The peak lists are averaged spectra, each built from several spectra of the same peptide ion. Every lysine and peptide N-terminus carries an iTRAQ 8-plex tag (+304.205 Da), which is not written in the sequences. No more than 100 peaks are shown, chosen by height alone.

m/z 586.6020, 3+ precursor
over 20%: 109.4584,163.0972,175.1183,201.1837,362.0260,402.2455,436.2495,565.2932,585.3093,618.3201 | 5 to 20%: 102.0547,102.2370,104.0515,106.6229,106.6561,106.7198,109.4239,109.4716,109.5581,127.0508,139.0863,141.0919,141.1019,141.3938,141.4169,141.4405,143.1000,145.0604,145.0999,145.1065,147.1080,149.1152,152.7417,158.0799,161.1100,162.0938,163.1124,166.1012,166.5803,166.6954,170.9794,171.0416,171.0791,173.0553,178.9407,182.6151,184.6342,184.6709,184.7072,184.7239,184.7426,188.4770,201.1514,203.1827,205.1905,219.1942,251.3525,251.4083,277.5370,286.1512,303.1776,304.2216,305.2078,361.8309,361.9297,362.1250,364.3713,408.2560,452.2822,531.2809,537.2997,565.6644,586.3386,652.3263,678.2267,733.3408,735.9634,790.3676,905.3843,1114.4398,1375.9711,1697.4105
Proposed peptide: MESGSGN(deam)GDSEVQR 99%
Modifications: deamidation on N7 | Share of listed intensity explained: 28% | Backbone bonds with an ion: 11 of 13 | Order not fixed by the main ion series: G4-G6
Peaks accounted for:
  175.1183 y1
  303.1776 y2
  402.2455 y3
  531.2809 y4
  618.3201 y5
  733.3408 y6
  790.3676 y7
  905.3843 y8
  436.2495 b1
  565.2932 b2
  652.3263 b3
  286.1512 y2-NH3
  408.2560 a1
  537.2997 a2
  102.0547 immonium E
  104.0515 immonium M
  305.2078 whole tag

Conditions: The sample under study is from Arabidopsis thaliana. Ions fragmented via HCD.